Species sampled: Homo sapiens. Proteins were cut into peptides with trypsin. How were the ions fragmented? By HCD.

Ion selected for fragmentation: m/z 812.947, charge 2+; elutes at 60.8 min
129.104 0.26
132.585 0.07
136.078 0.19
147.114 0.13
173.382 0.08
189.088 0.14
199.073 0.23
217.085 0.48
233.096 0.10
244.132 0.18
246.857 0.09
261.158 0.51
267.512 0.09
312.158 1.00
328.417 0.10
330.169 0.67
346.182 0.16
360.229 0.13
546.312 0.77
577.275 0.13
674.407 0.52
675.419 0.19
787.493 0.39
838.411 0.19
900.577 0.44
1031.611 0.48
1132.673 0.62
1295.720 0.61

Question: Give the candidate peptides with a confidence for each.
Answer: DTLYTMLIKWVNK [99%]

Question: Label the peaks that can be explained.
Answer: 129.104 = y1-H2O | 136.078 = imm(Y) | 147.114 = y1 | 189.088 = a2 | 199.073 = b2-H2O | 217.085 = b2 | 244.132 = y2-NH3 | 261.158 = y2 | 312.158 = b3-H2O | 330.169 = b3 | 346.182 = int. TML | 360.229 = y3 | 546.312 = y4 | 674.407 = y5 | 787.493 = y6 | 838.411 = b7 | 900.577 = y7 | 1031.611 = y8 | 1132.673 = y9 | 1295.720 = y10

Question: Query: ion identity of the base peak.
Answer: The annotation at m/z 312.158 is b3-H2O, which stands for the first 3 residues (DTL), charge 1+ after loss of water.

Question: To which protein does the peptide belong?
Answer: Tumor necrosis factor receptor superfamily member 10B (TNFRSF10B, O14763), residues 380 to 392.